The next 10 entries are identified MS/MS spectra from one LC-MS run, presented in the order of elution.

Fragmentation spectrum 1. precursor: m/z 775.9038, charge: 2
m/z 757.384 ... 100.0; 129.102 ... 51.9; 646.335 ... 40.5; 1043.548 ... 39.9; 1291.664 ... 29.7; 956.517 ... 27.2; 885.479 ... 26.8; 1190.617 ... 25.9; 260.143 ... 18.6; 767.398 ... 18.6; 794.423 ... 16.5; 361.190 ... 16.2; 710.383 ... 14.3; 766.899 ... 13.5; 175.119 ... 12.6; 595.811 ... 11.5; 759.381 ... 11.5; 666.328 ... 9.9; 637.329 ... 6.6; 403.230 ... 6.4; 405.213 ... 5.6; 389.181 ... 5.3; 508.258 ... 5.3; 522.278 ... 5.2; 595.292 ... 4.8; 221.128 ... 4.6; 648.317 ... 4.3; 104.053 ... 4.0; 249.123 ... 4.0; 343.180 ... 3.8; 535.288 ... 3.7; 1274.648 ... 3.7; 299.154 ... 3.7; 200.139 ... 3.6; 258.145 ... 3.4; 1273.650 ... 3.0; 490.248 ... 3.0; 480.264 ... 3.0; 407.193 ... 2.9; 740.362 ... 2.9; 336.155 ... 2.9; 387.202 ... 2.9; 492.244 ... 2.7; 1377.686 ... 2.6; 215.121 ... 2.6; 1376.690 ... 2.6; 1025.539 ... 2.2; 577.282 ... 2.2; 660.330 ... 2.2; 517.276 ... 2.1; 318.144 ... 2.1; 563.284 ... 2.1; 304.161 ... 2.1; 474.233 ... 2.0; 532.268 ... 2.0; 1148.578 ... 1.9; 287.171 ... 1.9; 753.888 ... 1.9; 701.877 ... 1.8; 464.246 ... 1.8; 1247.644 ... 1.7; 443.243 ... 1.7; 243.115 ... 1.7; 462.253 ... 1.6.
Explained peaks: y1 +R = 175.119 | y2 +E = 304.161 | y3 +V = 403.230 | y4 +E = 532.268 | y5 +Q = 660.330 | y6 +P = 757.384 | y7 +K = 885.479 | y7^2 = 443.243 | y8 +A = 956.517 | y9 +S = 1043.548 | y9^2 = 522.278 | y10 +F = 1190.617 | y10^2 = 595.811 | y11 +T = 1291.664 | y11^2 = 646.335 | y12^2 +K = 710.383 | b2 +MK = 260.143 | b3 +T = 361.190 | b4 +F = 508.258 | b5 +S = 595.292 | b6 +A = 666.328 | b7 +K = 794.423 | b10 +PQE = 1148.578 | b11 +V = 1247.644 | b12 +E = 1376.690 | y6-NH3 = 740.362 | y9-H2O = 1025.539 | y11-H2O = 1273.650 | y11-NH3 = 1274.648 | y11-H2O^2 = 637.329 | b2-NH3 = 243.115 | b3-H2O = 343.180 | b4-H2O = 490.248 | b5-H2O = 577.282 | b6-H2O = 648.317 | a4 = 480.264 | p-H2O^2 = 766.899 | int(AK) = 200.139 | int(TF-CO) = 221.128 | int(TF) = 249.123 | int(SAK) = 287.171 | int(TFS-H2O) = 318.144 | int(TFS) = 336.155 | int(TFSA) = 407.193 | imm. M = 104.053 | p-H2O^2 isotope = 767.398 | b12 isotope = 1377.686
Best candidate: MKTFSAKPQEVER
Certainty: 99%
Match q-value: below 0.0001

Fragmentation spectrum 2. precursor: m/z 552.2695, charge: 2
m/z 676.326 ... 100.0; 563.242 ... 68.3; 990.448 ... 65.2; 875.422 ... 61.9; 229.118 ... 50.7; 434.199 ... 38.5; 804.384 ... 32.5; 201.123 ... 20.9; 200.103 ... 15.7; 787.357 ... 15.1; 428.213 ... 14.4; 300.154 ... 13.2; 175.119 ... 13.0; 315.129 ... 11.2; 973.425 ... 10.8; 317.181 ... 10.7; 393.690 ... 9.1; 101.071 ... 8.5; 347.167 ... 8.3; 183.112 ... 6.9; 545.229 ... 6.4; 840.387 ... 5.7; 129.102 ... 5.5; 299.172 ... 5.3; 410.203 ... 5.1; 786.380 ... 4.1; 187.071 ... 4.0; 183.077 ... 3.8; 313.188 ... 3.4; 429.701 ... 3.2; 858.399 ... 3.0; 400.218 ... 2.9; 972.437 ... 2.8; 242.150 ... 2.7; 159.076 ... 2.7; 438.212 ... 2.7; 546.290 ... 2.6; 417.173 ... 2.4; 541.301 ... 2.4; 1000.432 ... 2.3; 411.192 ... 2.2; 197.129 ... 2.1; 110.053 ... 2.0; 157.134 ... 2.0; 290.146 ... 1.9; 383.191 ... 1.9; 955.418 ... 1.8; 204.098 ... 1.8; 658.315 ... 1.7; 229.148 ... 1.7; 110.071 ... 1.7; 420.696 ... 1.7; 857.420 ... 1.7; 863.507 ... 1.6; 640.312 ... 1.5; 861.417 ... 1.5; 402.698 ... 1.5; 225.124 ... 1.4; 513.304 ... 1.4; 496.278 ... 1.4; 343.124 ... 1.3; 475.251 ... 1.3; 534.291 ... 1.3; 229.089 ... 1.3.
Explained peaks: y1 +R = 175.119 | y2 +D = 290.146 | y3 +G = 347.167 | y4 +S = 434.199 | y5 +E = 563.242 | y6 +L = 676.326 | y7 +Q = 804.384 | y7^2 = 402.698 | y8 +A = 875.422 | y8^2 = 438.212 | y9 +D = 990.448 | b2 +ID = 229.118 | b3 +A = 300.154 | b4 +Q = 428.213 | b5 +L = 541.301 | y4-NH3 = 417.173 | y5-H2O = 545.229 | y6-H2O = 658.315 | y7-H2O = 786.380 | y7-NH3 = 787.357 | y7-H2O^2 = 393.690 | y8-NH3 = 858.399 | y8-NH3^2 = 429.701 | y9-H2O = 972.437 | y9-NH3 = 973.425 | b4-H2O = 410.203 | a2 = 201.123 | a4 = 400.218 | a5 = 513.304 | int(DA-CO) = 159.076 | int(DA) = 187.071 | int(AQ) = 200.103 | int(QL) = 242.150 | int(AQL) = 313.188 | int(DAQ) = 315.129 | imm. Q = 101.071
Best candidate: IDAQLESGDR
Certainty: 99%
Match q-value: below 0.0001

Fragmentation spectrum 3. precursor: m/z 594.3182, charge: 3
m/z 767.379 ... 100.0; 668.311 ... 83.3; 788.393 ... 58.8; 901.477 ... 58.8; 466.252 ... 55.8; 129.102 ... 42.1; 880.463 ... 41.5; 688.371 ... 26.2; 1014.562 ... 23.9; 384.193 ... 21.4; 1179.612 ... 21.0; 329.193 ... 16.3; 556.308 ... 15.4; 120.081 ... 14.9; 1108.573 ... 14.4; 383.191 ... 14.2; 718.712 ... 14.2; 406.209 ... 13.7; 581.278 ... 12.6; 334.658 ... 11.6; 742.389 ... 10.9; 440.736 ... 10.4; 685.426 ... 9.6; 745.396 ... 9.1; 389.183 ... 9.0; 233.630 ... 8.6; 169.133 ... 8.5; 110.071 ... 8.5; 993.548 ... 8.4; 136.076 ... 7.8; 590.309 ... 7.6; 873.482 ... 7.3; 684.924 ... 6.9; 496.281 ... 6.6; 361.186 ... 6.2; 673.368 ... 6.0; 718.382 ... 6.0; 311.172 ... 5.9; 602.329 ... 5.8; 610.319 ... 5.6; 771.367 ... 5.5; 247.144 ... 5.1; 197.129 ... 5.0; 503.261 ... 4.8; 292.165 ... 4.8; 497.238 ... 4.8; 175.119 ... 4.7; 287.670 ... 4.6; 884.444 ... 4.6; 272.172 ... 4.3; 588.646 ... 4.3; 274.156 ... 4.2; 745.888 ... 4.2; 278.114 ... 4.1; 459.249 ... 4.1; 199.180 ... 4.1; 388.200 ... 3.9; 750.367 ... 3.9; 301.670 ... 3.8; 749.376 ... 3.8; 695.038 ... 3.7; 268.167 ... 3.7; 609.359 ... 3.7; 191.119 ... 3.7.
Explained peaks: y1 +R = 175.119 | y2 +P = 272.172 | y3 +G = 329.193 | y4 +H = 466.252 | y4^2 = 233.630 | y5 +D = 581.278 | y6 +S = 668.311 | y6^2 = 334.658 | y7 +V = 767.379 | y7^2 = 384.193 | y8 +I = 880.463 | y8^2 = 440.736 | y9 +I = 993.548 | y10 +D = 1108.573 | y11 +A = 1179.612 | y11^2 = 590.309 | y13^2 +PV = 688.371 | y13^3 = 459.249 | y14^2 +N = 745.396 | b2 +KY = 292.165 | b3 +N = 406.209 | b4 +P = 503.261 | b5 +V = 602.329 | b5^2 = 301.670 | b6 +A = 673.368 | b7 +D = 788.393 | b8 +I = 901.477 | b9 +I = 1014.562 | y7-H2O = 749.376 | b2-H2O = 274.156 | b3-H2O = 388.200 | b3-NH3 = 389.183 | b7-NH3 = 771.367 | b8-NH3 = 884.444 | a8 = 873.482 | p-NH3^3 = 588.646 | int(PV-CO) = 169.133 | int(PV) = 197.129 | int(PVA) = 268.167 | int(YN) = 278.114 | int(NPV) = 311.172 | int(PVAD) = 383.191 | int(PVADII) = 609.359 | imm. H = 110.071 | imm. Y = 136.076
Best candidate: KYNPVADIIVSDHGPR
Certainty: 99%
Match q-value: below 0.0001

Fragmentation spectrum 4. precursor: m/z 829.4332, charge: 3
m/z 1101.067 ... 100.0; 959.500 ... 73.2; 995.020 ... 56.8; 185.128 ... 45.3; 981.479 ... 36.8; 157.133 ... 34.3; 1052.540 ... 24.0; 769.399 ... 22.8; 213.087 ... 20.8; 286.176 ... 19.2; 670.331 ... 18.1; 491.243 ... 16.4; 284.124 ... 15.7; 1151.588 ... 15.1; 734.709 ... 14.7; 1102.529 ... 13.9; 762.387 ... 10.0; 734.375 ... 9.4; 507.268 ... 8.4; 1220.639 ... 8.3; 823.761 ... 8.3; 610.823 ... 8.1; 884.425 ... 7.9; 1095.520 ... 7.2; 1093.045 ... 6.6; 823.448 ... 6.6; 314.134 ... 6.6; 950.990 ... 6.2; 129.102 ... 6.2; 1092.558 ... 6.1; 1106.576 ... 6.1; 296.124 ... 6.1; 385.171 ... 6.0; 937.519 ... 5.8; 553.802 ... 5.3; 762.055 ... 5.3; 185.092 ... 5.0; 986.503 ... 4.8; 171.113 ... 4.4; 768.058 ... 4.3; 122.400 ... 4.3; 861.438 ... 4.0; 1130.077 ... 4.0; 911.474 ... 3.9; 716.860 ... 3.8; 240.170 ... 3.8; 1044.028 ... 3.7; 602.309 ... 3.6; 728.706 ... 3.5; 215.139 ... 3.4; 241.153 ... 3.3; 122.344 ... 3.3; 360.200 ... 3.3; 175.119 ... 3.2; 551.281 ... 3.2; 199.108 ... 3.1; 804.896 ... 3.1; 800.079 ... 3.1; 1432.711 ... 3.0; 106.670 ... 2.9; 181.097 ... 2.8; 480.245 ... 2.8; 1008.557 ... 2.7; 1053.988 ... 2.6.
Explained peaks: y1 +R = 175.119 | y3 +QG = 360.200 | y4 +F = 507.268 | y5 +Y = 670.331 | y6 +V = 769.399 | y7 +D = 884.425 | y8 +P = 981.479 | y8^2 = 491.243 | y9 +N = 1095.520 | y14^2 = 804.896 | y15^2 +L = 861.438 | y17^2 +PV = 959.500 | y18^2 +A = 995.020 | y19^2 +D = 1052.540 | y20^2 +P = 1101.067 | y20^3 = 734.375 | y21^2 +T = 1151.588 | y21^3 = 768.058 | b2 +AL = 185.128 | b3 +T = 286.176 | y17-NH3^2 = 950.990 | y18-NH3^2 = 986.503 | y19-NH3^2 = 1044.028 | b5-H2O = 480.245 | b6-H2O = 551.281 | a2 = 157.133 | p-NH3^3 = 823.761 | int(TP-CO) = 171.113 | int(TP-H2O) = 181.097 | int(PD-CO) = 185.092 | int(TP) = 199.108 | int(PD) = 213.087 | int(LT) = 215.139 | int(PDA) = 284.124 | int(TPD-H2O) = 296.124 | int(TPD) = 314.134 | int(TPDA) = 385.171 | y20^3 isotope = 734.709
Best candidate: ALTPDAPVLRGTAQNPDVYFQGR
Certainty: 99%
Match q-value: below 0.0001

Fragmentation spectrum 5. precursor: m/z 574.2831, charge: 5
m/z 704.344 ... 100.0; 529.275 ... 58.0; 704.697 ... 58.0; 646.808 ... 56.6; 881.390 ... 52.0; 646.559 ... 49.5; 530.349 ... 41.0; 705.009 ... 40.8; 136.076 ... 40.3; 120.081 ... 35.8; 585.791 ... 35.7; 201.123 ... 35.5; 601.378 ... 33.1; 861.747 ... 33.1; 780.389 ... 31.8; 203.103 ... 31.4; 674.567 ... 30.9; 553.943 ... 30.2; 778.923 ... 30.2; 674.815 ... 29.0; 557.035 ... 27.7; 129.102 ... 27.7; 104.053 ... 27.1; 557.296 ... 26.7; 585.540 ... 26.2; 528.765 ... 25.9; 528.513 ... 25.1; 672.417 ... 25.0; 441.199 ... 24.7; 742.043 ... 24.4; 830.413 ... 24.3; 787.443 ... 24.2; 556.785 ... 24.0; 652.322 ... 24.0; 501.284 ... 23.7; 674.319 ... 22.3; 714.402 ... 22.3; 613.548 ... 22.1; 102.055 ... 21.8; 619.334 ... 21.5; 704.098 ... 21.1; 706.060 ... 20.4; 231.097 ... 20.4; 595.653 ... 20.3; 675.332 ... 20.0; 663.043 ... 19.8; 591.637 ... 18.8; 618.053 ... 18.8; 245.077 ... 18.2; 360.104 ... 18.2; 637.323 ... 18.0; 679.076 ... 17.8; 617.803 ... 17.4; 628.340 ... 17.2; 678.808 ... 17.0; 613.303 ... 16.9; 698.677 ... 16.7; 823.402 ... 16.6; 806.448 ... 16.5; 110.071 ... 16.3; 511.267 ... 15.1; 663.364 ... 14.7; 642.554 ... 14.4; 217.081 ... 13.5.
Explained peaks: y6 = 601.378 | y7 +A = 672.417 | y8 +D = 787.443 | y14^2 = 714.402 | y15^2 +E = 778.923 | y17^3 +DL = 595.653 | y18^3 +A = 619.334 | b5 = 652.322 | b7 +ND = 881.390 | b7^2 = 441.199 | y1-H2O = 129.102 | imm. E = 102.055 | imm. M = 104.053 | imm. F = 120.081 | imm. Y = 136.076
Best candidate: FRYANNDMADLEAKLQEADAAGARVK
Certainty: 90%
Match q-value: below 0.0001

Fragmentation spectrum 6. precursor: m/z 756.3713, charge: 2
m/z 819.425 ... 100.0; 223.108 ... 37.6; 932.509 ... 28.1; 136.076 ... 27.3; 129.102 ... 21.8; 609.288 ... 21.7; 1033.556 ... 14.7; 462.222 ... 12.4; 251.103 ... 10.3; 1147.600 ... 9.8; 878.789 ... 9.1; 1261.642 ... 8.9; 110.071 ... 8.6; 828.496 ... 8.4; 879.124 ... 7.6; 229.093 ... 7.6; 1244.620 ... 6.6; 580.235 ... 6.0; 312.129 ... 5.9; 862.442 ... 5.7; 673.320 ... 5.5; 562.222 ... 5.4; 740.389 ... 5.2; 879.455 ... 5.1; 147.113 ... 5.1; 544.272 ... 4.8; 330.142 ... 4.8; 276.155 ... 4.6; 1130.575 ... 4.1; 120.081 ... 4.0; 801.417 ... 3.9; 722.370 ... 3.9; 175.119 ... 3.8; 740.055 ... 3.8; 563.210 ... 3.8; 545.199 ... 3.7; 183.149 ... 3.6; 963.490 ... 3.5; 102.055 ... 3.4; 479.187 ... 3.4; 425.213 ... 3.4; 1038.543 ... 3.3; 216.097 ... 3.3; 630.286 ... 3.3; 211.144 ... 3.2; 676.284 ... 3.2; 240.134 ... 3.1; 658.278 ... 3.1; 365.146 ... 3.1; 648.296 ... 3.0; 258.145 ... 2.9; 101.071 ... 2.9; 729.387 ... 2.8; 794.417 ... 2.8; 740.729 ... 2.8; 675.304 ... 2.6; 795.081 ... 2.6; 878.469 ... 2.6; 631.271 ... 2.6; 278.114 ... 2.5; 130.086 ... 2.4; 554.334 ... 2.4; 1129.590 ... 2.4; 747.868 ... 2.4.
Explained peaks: y1 +K = 147.113 | y2 +E = 276.155 | y4 +GE = 462.222 | y5 +F = 609.288 | y6 +I = 722.370 | y7 +P = 819.425 | y8 +L = 932.509 | y9 +T = 1033.556 | y10 +N = 1147.600 | y11 +N = 1261.642 | b2 +SY = 251.103 | b3 +N = 365.146 | b4 +N = 479.187 | b5 +T = 580.235 | y1-H2O = 129.102 | y1-NH3 = 130.086 | y2-H2O = 258.145 | y7-H2O = 801.417 | y10-H2O = 1129.590 | y10-NH3 = 1130.575 | y11-NH3 = 1244.620 | b5-H2O = 562.222 | b5-NH3 = 563.210 | b6-H2O = 675.304 | a2 = 223.108 | int(LP-CO) = 183.149 | int(LP) = 211.144 | int(NT) = 216.097 | int(NN) = 229.093 | int(YN) = 278.114 | int(NNT-H2O) = 312.129 | int(NNT) = 330.142 | int(PIFGEE) = 673.320 | imm. E = 102.055 | imm. F = 120.081 | imm. Y = 136.076
Best candidate: SYNNTLPIFGEEK
Certainty: 99%
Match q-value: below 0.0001

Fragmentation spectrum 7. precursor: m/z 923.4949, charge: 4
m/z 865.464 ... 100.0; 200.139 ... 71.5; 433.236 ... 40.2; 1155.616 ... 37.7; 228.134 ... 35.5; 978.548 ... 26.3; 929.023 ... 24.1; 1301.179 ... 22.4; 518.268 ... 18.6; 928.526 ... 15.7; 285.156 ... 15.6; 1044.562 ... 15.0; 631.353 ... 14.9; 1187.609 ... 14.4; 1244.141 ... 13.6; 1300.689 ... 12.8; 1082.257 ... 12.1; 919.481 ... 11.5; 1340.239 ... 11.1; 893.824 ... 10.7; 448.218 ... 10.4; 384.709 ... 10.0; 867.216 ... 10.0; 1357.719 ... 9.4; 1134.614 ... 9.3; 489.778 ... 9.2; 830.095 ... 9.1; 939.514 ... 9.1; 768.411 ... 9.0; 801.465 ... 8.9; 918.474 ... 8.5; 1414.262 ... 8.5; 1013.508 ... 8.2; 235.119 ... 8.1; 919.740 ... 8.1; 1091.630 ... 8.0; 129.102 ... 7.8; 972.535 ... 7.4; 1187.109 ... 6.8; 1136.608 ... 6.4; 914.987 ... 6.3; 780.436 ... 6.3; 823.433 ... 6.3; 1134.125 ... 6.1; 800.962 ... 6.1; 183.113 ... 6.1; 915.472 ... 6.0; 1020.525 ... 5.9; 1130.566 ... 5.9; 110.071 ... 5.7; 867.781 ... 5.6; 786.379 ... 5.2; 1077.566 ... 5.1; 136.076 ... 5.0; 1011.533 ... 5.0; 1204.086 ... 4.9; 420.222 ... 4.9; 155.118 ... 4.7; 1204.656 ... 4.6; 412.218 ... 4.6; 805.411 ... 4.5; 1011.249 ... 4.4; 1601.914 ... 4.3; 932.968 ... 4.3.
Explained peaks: y5 = 518.268 | y6 +L = 631.353 | y7 +H = 768.411 | y7^2 = 384.709 | y8 +P = 865.464 | y8^2 = 433.236 | y9 +L = 978.548 | y9^2 = 489.778 | y10 +I = 1091.630 | y15^2 = 800.962 | y18^2 +PSA = 928.526 | y22^2 = 1134.125 | b2 +NI = 228.134 | b3 +G = 285.156 | b4 +Y = 448.218 | b9 = 1013.508 | b17^2 = 918.474 | b24^2 = 1244.141 | a2 = 200.139 | a4 = 420.222 | int(HP) = 235.119 | int(PKDA) = 412.218 | imm. H = 110.071 | imm. Y = 136.076 | y15^2 isotope = 801.465 | y18^2 isotope = 929.023
Best candidate: NIGYLTDVHPKDAPGEKPSAPIADLILPHLGANTR
Certainty: 90%
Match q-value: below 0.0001

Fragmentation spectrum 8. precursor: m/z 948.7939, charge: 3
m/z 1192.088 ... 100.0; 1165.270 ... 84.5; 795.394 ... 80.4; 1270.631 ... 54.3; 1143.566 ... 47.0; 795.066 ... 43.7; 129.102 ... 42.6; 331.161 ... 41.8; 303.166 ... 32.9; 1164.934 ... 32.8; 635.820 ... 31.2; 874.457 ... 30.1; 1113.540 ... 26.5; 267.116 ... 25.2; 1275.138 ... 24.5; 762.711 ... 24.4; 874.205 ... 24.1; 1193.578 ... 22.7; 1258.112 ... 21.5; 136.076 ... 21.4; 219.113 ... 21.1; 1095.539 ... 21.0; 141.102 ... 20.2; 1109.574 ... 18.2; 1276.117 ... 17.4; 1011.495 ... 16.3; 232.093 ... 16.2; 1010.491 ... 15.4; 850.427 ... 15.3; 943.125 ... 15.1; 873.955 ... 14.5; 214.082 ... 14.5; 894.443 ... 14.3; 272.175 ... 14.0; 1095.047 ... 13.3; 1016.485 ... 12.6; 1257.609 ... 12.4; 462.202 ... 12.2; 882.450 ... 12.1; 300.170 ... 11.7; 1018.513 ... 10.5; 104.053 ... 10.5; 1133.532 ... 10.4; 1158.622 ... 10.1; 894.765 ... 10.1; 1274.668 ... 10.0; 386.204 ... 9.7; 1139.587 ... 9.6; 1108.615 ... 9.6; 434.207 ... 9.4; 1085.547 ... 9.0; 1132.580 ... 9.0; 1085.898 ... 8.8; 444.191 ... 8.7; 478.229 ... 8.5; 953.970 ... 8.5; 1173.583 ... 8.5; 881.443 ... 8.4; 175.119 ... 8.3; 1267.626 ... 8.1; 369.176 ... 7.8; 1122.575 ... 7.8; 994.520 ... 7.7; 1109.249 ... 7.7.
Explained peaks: y1 +R = 175.119 | y2 +P = 272.175 | y10 = 1173.583 | y11 +P = 1270.631 | y11^2 = 635.820 | y21^2 = 1143.566 | y22^2 +P = 1192.088 | y23^2 +M = 1257.609 | b3 +SSG = 232.093 | b4 +V = 331.161 | b5 +M = 462.202 | b3-H2O = 214.082 | b5-H2O = 444.191 | a4 = 303.166 | a5 = 434.207 | p-NH3^3 = 943.125 | int(PPPAD) = 478.229 | imm. M = 104.053 | imm. Y = 136.076 | y23^2 isotope = 1258.112
Best candidate: SSGVMPPPADLYCAGKPPVNWYGNAPR
Certainty: 90%
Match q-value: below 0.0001

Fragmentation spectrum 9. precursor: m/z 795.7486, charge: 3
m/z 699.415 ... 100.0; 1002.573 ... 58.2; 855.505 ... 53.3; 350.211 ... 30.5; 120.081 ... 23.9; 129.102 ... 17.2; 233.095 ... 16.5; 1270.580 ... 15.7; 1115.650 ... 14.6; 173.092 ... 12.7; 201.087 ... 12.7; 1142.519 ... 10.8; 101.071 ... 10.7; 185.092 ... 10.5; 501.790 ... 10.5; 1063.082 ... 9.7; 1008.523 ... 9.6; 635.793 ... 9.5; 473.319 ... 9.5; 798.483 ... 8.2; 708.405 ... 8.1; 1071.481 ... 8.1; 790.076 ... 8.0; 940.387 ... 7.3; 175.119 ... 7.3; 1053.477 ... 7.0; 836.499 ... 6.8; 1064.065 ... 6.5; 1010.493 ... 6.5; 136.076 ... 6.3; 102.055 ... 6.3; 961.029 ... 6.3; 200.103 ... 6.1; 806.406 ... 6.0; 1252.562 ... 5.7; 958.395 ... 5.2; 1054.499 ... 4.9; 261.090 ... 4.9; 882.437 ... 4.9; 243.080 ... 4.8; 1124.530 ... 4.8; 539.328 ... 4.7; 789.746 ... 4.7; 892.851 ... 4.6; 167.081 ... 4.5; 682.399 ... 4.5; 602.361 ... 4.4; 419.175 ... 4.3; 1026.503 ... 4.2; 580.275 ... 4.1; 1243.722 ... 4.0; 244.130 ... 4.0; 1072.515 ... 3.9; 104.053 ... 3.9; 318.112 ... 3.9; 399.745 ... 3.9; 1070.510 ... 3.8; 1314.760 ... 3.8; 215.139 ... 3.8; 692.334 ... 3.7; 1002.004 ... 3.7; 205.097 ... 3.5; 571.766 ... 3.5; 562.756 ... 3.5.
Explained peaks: y1 +R = 175.119 | y4 +KAV = 473.319 | y5 +E = 602.361 | y6 +P = 699.415 | y6^2 = 350.211 | y7 +V = 798.483 | y7^2 = 399.745 | y8 +G = 855.505 | y9 +F = 1002.573 | y9^2 = 501.790 | y10 +I = 1115.650 | y11 +Q = 1243.722 | y12 +A = 1314.760 | y17^2 = 961.029 | y19^2 +GF = 1063.082 | b2 +EM = 261.090 | b3 +G = 318.112 | b8 = 958.395 | b9 +L = 1071.481 | b10 +A = 1142.519 | b10^2 = 571.766 | b11 +Q = 1270.580 | b11^2 = 635.793 | b12^2 +I = 692.334 | b2-H2O = 243.080 | b8-H2O = 940.387 | b9-H2O = 1053.477 | b10-H2O^2 = 562.756 | b11-H2O = 1252.562 | a1 = 102.055 | a2 = 233.095 | p-H2O^3 = 789.746 | p-NH3^3 = 790.076 | int(AQ) = 200.103 | int(GF) = 205.097 | int(DK) = 244.130 | imm. Q = 101.071 | imm. M = 104.053 | imm. F = 120.081 | imm. Y = 136.076
Best candidate: EMGFSDKYLAQIFGVPEKAVR
Certainty: 99%
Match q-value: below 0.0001

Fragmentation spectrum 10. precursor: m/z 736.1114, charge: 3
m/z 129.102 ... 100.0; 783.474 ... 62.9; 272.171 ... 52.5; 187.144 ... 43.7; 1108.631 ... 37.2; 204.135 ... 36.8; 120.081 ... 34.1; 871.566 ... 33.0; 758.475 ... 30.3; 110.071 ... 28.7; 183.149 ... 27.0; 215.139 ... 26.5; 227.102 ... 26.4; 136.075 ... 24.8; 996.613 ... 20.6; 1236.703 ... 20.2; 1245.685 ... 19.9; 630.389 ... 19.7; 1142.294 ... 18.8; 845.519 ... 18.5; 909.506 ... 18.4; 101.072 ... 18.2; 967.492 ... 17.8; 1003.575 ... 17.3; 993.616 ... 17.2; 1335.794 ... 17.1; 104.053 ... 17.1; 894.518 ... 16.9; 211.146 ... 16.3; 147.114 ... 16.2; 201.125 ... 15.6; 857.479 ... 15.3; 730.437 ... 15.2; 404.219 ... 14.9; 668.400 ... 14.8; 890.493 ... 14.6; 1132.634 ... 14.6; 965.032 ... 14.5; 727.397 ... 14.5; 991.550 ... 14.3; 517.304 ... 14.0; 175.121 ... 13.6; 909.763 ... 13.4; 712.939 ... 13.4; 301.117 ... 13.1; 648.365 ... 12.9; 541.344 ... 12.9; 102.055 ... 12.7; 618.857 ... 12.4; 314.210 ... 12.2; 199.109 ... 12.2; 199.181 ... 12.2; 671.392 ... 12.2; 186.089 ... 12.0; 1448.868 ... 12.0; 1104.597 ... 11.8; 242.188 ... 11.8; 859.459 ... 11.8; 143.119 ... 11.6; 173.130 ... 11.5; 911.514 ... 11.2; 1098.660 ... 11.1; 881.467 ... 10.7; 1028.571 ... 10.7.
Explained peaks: y1 +K = 147.114 | y2 +G = 204.135 | y4 +AE = 404.219 | y5 +L = 517.304 | y6 +I = 630.389 | y7 +K = 758.475 | y8 +L = 871.566 | y18^2 = 996.613 | b2 +TI = 215.139 | b5 +LGR = 541.344 | b7 +EI = 783.474 | b9 +PL = 993.616 | b10 +D = 1108.631 | b11 +Q = 1236.703 | b11^2 = 618.857 | b12 +V = 1335.794 | b12^2 = 668.400 | b13 +L = 1448.868 | b15^2 +KI = 845.519 | y1-H2O = 129.102 | a2 = 187.144 | p-NH3^3 = 730.437 | imm. Q = 101.072 | imm. E = 102.055
Best candidate: TILGREIPLDQVLKILAEGK
Certainty: 99%
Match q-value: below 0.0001

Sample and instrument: Taxon: Akkermansia muciniphila ATCC BAA-835. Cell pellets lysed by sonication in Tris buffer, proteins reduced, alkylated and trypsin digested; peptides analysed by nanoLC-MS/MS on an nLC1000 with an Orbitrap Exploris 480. Recorded for this sample: strain: MucT (ATCC BAA-835); material: cells; medium: basal medium; treatment: vehicle control; time: 21 h. Digestion enzyme: trypsin. The measurements used Orbitrap Exploris 480 as the mass spectrometer and HCD for fragmentation.